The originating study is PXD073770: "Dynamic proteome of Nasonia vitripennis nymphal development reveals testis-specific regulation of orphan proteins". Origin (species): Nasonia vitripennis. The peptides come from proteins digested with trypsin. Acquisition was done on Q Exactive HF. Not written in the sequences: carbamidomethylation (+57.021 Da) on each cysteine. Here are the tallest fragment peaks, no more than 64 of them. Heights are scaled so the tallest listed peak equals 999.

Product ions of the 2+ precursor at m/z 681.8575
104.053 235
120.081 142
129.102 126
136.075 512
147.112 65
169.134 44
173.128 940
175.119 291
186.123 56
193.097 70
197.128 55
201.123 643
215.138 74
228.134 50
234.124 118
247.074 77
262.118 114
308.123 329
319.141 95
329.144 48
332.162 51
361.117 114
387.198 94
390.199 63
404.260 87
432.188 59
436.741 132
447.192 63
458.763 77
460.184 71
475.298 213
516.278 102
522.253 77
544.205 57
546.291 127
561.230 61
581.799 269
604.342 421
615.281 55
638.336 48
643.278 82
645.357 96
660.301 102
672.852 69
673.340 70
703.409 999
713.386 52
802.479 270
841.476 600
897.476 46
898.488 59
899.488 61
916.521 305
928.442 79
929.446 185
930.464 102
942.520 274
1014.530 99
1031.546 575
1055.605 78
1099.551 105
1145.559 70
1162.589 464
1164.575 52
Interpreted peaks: 104.053: imm(M), 173.128: a2, 175.119: y1, 201.123: b2, 247.074: int(MD), 329.144: int(DNV), 332.162: b3, 361.117: int(MDN), 404.260: y3, 447.192: b4, 458.763: y8++, 460.184: int(MDNV), 475.298: y4, 516.278: y9++, 544.205: b5-NH3, 561.230: b5, 581.799: y10++, 604.342: y5, 638.336: y11++, 643.278: b6-NH3, 660.301: b6, 672.852: p-H2O++, 673.340: p-NH3++, 703.409: y6, 802.479: y7, 899.488: y8-NH3, 916.521: y8, 1014.530: y9-NH3, 1031.546: y9, 1145.559: y10-NH3, 1162.589: y10
Candidates, best first:
#1 SLMDNVVEATKR, probability 99%
Modified residues: none
Elemental formula: C56H99N17O20S
Precursor error: +2.3 ppm
Matched intensity: 63%
Observed mass: 1361.700 Da
Residues the ladder does not order: T10-K11